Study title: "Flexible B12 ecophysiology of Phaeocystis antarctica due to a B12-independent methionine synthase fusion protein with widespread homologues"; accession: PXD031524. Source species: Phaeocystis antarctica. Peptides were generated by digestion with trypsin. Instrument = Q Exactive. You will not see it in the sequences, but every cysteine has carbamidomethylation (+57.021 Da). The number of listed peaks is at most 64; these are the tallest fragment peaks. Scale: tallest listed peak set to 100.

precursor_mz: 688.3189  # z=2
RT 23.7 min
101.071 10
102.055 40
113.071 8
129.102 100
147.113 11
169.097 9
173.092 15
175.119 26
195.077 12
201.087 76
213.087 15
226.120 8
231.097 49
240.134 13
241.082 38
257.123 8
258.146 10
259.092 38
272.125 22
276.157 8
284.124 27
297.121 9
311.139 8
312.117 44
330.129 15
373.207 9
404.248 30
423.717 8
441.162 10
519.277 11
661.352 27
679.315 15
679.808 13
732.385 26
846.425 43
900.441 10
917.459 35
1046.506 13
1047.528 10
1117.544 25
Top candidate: EEAEANAAADKEK
Confidence: 99%
PTMs: none
Error: -2.2 ppm
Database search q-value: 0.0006
Species: Phaeocystis antarctica
Order not fixed by the main ion series: none
Marked peaks: [(129.102, "y1-H2O"), (201.087, "internal EA"), (231.097, "a2"), (312.117, "b3-H2O"), (846.425, "y8"), (102.055, "a1"), (241.082, "b2-H2O"), (259.092, "b2"), (917.459, "y9"), (404.248, "y3"), (661.352, "y6"), (732.385, "y7"), (1117.544, "y11"), (272.125, "internal AEA"), (173.092, "internal EA-CO"), (330.129, "b3"), (679.315, "parent-H2O²⁺"), (1046.506, "y10"), (679.808, "parent-NH3²⁺"), (519.277, "y4"), (147.113, "y1"), (258.146, "y2-H2O"), (441.162, "b4-H2O"), (900.441, "y9-NH3"), (276.157, "y2"), (257.123, "internal ANA"), (423.717, "y8²⁺")]